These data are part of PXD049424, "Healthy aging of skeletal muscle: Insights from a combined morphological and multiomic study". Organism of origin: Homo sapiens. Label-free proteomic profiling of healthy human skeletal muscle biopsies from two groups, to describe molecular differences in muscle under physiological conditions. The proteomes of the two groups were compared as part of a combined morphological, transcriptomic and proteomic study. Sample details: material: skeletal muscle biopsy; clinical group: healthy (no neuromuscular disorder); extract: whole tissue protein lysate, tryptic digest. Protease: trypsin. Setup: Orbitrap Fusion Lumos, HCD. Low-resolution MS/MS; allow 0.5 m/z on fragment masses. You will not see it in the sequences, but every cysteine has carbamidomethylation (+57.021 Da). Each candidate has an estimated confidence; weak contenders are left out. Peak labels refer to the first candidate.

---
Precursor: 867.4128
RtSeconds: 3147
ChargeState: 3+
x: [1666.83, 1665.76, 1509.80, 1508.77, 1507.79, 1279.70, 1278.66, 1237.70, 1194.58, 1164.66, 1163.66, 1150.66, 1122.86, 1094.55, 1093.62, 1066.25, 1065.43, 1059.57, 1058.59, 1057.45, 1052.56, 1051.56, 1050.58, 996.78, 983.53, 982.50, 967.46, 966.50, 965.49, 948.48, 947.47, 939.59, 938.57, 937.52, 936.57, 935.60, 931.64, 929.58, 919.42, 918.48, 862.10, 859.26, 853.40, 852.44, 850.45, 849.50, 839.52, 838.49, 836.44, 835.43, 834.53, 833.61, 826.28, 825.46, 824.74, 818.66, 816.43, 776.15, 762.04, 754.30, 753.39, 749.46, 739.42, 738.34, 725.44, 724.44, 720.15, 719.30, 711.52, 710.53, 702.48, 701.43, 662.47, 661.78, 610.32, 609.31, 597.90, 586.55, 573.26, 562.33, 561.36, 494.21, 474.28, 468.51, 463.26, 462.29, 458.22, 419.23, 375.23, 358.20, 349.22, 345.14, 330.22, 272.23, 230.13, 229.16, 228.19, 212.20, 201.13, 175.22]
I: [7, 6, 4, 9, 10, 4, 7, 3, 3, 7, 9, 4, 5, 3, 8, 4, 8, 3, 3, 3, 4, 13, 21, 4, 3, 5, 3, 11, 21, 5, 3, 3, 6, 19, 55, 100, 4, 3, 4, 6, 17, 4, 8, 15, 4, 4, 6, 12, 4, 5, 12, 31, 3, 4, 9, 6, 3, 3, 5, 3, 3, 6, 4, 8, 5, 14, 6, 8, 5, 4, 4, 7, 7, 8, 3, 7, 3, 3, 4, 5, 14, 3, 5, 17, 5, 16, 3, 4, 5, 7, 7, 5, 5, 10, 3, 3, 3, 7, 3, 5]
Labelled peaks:
ion	m/z
y1 +R	175.22
y3 +SS	349.22
y4 +L	462.29
y5 +V	561.36
y6 +Y	724.44
y7 +N	838.49
y8 +P	935.60
y8(2+)	468.51
y9 +D	1050.58
y10 +L	1163.66
y11 +D	1278.66
y14 +GGD	1507.79
y18(2+)	996.78
b3 +[+27.9949]-TDL	358.20
b5 +NH	609.31
b6 +E	738.34
b7 +N	852.44
b8 +L	965.49
b9 +K	1093.62
b10 +G	1150.66
b12(2+) +GD	661.78
b13(2+) +D	719.30
b15 +LD	1665.76
b15(2+)	833.61
y8-NH3	918.48
b8-H2O	947.47
b8-NH3	948.48
a3	330.22
y22(3+) or b15-H2O(2+)	824.74
y4 13C	463.26
y5 13C	562.33
b5 13C	610.32
y6 13C	725.44
b6 13C	739.42
y7 13C	839.52
b7 13C	853.40
y8-NH3 13C	919.42
y8 13C	936.57
b8 13C	966.50
y9 13C	1051.56
b9 13C	1094.55
y10 13C	1164.66
y11 13C	1279.70
y14 13C	1508.77
b15 13C	1666.83
First choice: [+27.9949]-TDLNHENLKGGDDLDPNYVLSSR
Estimated confidence: moderate, 80%
Observed mass: 2599.217 Da